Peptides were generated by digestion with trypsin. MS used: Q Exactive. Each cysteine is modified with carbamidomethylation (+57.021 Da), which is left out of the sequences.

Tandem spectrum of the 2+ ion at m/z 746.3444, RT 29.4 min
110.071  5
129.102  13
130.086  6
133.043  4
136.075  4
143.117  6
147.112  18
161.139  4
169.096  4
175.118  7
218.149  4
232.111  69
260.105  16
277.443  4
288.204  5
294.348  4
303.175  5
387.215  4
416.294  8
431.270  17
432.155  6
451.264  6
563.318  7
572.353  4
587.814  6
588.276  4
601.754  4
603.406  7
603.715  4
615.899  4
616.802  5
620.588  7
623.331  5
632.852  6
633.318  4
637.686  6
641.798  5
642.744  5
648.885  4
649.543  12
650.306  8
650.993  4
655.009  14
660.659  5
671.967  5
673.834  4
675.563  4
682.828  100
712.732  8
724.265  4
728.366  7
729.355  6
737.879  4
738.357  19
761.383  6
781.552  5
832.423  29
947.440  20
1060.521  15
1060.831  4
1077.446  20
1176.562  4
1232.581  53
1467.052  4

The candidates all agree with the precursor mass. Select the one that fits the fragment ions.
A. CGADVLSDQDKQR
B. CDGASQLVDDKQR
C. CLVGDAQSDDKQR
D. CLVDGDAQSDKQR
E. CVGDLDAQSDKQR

The answer is E. How many b and y ions does each candidate match? 3 for A, 3 for B, 4 for C, 6 for D and 12 for E.

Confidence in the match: 0.99
Annotated peaks:
133.043: a1
175.118: y1
232.111: a2
260.105: b2
303.175: y2
431.270: y3
432.155: b4
588.276: y10^2+
616.802: y11^2+
633.318: y5
761.383: y6
832.423: y7
947.440: y8
1060.521: y9
1232.581: y11